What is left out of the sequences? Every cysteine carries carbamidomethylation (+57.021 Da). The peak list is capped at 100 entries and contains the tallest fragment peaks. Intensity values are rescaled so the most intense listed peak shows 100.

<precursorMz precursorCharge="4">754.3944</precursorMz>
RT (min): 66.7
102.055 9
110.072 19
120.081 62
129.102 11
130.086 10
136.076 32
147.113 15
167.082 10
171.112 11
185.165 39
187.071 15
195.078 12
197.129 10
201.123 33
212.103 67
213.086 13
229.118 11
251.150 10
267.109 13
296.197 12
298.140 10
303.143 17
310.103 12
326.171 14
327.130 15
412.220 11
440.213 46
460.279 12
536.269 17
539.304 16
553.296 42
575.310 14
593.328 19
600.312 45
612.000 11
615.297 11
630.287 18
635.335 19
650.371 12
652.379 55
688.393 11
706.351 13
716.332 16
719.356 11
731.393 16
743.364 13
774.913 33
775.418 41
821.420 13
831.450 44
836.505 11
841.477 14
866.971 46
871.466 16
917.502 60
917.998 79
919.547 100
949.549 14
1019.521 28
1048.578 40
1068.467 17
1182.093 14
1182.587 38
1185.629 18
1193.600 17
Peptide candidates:
1) NPDILVGEN[+0.9840]DLTALSYLHEPAVLHNLR [good]
Formula: C134H212N36O43
Error: -0.8 ppm
Bond coverage: 16 of 26
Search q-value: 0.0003
Precursor neutral mass: 3013.548 Da
Order not fixed by the main ion series: N1-P2, G7-D10, Y16-L17, P20-V22, H24-R27
Assigned peaks:
imm E 102.055
imm H 110.072
imm Y 136.076
int(AV) 171.112
int(GE) 187.071
b2-NH3 195.078
int(LS) 201.123
b2 212.103
int(PD) 213.086
int(DI) 229.118
int(LH) 251.150
int(HE) 267.109
int(EPA) 298.140
b3-NH3 310.103
int(PDI) 326.171
b3 327.130
a4 412.220
b4 440.213
y8^2+ 460.279
b5-NH3 536.269
y4 539.304
b5 553.296
y10^2+ 593.328
y16^3+ 612.000
b6-NH3 635.335
b6 652.379
y12^2+ 731.393
y13^2+ 774.913
y13^2+ M+1 775.418
y22^3+ 821.420
y14^2+ 831.450
y15^2+ 866.971
y16^2+ 917.502
y16^2+ M+1 917.998
y8 919.547
y9 1048.578
b10 1068.467
b22^2+ 1182.093
b22^2+ M+1 1182.587
y10 1185.629

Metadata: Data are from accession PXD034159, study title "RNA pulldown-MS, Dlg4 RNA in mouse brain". This one is from Mus musculus. Sample conditions: material: brain lysate; extract: RNA pulldown eluate (biotin elution). The sample was digested using trypsin. MS/MS acquired on Q Exactive HF.